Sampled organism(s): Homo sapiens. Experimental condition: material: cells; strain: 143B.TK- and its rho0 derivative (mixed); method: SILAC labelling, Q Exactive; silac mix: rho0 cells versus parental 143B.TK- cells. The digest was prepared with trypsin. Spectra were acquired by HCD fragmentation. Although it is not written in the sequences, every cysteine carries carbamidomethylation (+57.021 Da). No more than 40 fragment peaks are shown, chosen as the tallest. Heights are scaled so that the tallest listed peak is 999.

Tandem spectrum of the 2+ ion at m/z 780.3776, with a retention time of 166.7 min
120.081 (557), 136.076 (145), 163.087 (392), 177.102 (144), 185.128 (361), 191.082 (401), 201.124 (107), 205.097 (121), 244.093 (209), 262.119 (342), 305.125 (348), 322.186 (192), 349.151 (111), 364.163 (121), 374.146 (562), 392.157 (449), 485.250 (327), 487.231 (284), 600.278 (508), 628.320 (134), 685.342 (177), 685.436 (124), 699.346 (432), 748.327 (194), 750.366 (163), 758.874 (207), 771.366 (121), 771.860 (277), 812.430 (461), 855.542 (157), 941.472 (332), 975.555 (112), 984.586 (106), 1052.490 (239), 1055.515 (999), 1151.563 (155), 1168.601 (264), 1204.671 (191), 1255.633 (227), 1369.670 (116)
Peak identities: 485.250 is y3 | 600.278 is y4 | 699.346 is y5 | 812.430 is y6 | 941.472 is y7 | 1055.515 is y8 | 1168.601 is y9 | 1255.633 is y10 | 628.320 is y10++ | 1369.670 is y11 | 685.342 is y11++ | 191.082 is b1 | 305.125 is b2 | 392.157 is b3 | 748.327 is b6 | 374.146 is b3-H2O | 487.231 is b4-H2O | 163.087 is a1 | 364.163 is a3 | 771.366 is precursor-H2O++ | 771.860 is precursor-NH3++ | 201.124 is internal SL | 244.093 is internal NE | 120.081 is F immonium | 136.076 is Y immonium
Best candidate: (carb)-FNSLNELVDFYR (99%)
Mods: carbamylation on the N-terminus; Molecular formula: C71H102N18O22; Share of listed intensity explained: 75%; Cleavages seen: 9 of 11; Measured neutral mass: 1558.741 Da; Order not fixed by the main ion series: F10-R12